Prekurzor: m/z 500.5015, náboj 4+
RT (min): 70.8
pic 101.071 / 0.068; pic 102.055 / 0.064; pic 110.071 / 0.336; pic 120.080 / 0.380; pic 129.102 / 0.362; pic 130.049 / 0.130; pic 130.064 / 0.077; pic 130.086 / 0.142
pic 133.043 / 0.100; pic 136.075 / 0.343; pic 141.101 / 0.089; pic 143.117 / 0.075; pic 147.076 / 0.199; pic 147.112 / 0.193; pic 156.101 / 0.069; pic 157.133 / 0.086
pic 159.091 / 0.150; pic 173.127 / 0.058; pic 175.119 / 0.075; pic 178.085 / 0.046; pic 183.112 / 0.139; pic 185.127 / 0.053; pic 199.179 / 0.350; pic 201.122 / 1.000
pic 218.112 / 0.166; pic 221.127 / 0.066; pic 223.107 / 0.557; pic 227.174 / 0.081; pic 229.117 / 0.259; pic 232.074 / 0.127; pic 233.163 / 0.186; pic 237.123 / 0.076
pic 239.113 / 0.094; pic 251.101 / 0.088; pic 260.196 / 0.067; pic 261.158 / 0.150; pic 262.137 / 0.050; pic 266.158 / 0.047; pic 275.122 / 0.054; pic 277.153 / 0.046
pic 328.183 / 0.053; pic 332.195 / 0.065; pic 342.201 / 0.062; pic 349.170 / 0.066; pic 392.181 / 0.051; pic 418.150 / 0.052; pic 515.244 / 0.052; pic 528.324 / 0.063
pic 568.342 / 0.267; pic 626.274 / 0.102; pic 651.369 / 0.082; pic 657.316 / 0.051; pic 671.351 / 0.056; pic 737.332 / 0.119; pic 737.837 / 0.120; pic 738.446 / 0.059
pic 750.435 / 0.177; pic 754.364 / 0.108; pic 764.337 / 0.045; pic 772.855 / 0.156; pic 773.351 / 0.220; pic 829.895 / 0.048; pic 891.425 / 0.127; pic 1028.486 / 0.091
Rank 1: ILDIAC(+57.02)WVHHKYNSDK
Assignment confidence: very high
Close rivals: none
PTMs: carbamidomethylation on C6
Elemental formula: C90H135N25O25S
Monoisotopic mass: 1997.9782 Da
Error: -0.6 ppm
Source protein: Cathepsin D (Ctsd, P18242)
Residues: 112-127
Taxon: Mus musculus
Order taken from the database: W7-V8, Y12-N13
Fragment matches: 110.071 immonium H | 129.102 y1-H2O | 130.086 y1-NH3 | 133.043 immonium C(cam) | 136.075 immonium Y | 147.112 y1 | 159.091 immonium W | 199.179 a2 | 223.107 y4-H2O(2+) | 227.174 b2 | 262.137 y2 | 342.201 b3 | 349.170 y3 | 418.150 AC(+57.02)W internal | 626.274 y5 | 657.316 y10(2+) | 737.332 y11(2+) | 737.837 y11(2+)+i | 754.364 y6 | 764.337 y12-NH3(2+) | 772.855 y12(2+) | 773.351 y12(2+)+i | 891.425 y7 | 1028.486 y8

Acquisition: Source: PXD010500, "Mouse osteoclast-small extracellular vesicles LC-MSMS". Species sampled: Mus musculus. Experimental condition: strain: RAW264.7; material: small extracellular vesicles from maturing osteoclasts; treatment: RANKL 100 ng/mL and M-CSF 10 ng/mL; medium: alpha-MEM with 10% FBS; extract: 100,000 g pellet, tryptic digest. Digestion of the proteins employed trypsin. The measurements were made on Q Exactive.